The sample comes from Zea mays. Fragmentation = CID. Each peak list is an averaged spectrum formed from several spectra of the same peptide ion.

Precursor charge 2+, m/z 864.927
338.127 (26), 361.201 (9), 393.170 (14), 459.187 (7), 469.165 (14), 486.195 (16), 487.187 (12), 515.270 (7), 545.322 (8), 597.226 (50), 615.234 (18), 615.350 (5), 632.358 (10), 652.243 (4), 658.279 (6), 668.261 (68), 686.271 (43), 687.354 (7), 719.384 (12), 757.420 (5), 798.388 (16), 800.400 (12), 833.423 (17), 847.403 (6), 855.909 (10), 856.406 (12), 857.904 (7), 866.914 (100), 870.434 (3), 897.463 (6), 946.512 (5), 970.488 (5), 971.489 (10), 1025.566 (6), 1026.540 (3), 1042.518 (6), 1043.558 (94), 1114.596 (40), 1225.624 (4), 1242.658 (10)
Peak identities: 361.201: y3 +DVK; 545.322: y5 +AL; 632.358: y6 +S; 719.384: y7 +S; 833.423: y8 +N; 946.512: y9 +L; 1043.558: y10 +P; 1114.596: y11 +A; 1242.658: y12 +Q; 687.354: y13^2 +M; 800.400: y15^2 +PE; 487.187: b4; 615.234: b5 +Q; 686.271: b6 +A; 1025.566: y10-H2O; 1026.540: y10-NH3; 1225.624: y12-NH3; 338.127: b3-H2O; 469.165: b4-H2O; 597.226: b5-H2O; 668.261: b6-H2O; 459.187: a4; 658.279: a6; 855.909: parent-H2O^2; 856.406: parent-NH3^2; 486.195: int(PEMQ)
Plausible peptides:
- EPEMQAPLNSSALDVK, probability 0.99
Modifications: none; Elemental formula: C73H121N19O27S; Calculated mass: 1727.8400 Da; Bond coverage: 11 of 15